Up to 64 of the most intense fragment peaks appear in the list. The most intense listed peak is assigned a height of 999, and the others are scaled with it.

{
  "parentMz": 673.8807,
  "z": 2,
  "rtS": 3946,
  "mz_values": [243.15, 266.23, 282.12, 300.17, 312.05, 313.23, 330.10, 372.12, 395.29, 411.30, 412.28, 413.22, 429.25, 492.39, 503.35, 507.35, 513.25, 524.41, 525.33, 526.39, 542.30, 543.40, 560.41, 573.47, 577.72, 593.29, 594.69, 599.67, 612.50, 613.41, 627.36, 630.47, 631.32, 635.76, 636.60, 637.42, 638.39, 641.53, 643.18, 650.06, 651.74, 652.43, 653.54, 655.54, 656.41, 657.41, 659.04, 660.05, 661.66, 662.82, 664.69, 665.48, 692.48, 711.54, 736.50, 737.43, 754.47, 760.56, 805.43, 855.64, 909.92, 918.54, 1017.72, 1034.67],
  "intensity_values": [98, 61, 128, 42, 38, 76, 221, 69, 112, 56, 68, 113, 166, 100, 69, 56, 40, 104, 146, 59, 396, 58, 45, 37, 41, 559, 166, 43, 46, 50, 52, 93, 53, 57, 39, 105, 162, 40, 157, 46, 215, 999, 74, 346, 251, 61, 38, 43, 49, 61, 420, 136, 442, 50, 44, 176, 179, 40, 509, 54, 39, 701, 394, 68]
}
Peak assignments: 313.23 is b3-NH3 | 330.10 is b3 | 411.30 is b4-H2O | 412.28 is b4-NH3 | 429.25 is b4 | 492.39 is y4 | 524.41 is b5-H2O | 525.33 is b5-NH3 | 526.39 is b5-NH3 iso1 | 542.30 is b5 | 543.40 is b5 iso1 | 593.29 is y5 | 637.42 is b6-H2O | 638.39 is b6-NH3 | 655.54 is b6 | 664.69 is precursor-H2O 2+ | 692.48 is y6 | 736.50 is b7-H2O | 737.43 is b7-NH3 | 754.47 is b7 | 805.43 is y7 | 855.64 is b8 | 918.54 is y8 | 1017.72 is y9
Candidates:
1. TGK[Carbamyl]VLLVTEDTK - 90%
Modified residues: carbamylation on K3; Chemical formula: C58H103N15O21; Theoretical neutral mass: 1345.7453 Da; Matched intensity: 59%; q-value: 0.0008; From protein: 2-oxoisovalerate dehydrogenase subunit beta (bfmBAB, P37941); Protein positions: 254-265; Organism: Bacillus subtilis

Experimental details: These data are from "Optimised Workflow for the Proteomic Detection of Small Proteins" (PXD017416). Sample species: Bacillus subtilis subsp. subtilis str. 168. The sample: strain: 168 trp+; material: cells; extract: Lys-C digest; method: LTQ Orbitrap Elite, CID. Frag. method: CID. The fragment scans are low resolution (about ±0.5 m/z).